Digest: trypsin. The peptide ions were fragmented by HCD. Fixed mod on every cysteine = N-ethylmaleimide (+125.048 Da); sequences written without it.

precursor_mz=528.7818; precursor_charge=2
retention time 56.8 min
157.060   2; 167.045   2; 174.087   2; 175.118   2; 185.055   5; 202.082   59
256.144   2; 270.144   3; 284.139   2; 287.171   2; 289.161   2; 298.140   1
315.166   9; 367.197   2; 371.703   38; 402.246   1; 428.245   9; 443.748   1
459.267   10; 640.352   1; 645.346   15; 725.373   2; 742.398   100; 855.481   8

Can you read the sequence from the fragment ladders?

The uncharged mass of the precursor at m/z 528.7818 (2+) is 1055.549 Da.

y ions read from the C-terminal end; the starting point is water plus a proton (19.018):
y1 175.118: +156.100 = R
y2 289.161: +114.043 = N
y3 402.246: +113.085 = L/I
y4 459.267: +57.021 = G
y5 645.346: +186.079 = W
y6 742.398: +97.052 = P
y7 855.481: +113.083 = L/I
Delta (MH+ - last y): 201.08 = a gap, perhaps N + S

Beginning at a proton (1.007), read the b ions from the N-terminus:
b2 202.082: +201.075 = a gap, perhaps N + S
b3 315.166: +113.084 = L/I

From these steps alone: (201.075 Da)LPWGLNR. Each L may be isoleucine.

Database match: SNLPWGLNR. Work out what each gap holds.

201.075 = SN (calculated 201.075)
Calculated mass 1055.551 Da; observed 1055.549 Da.

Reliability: 99%
Fragment matches: a2 (174.087), y1 (175.118), b2-NH3 (185.055), b2 (202.082), int. PW-CO (256.144), int. PW (284.139), a3 (287.171), y2 (289.161), b3-NH3 (298.140), b3 (315.166), y6 2+ (371.703), y3 (402.246), y7 2+ (428.245), y4 (459.267), y5 (645.346), y6-NH3 (725.373), y6 (742.398), y7 (855.481)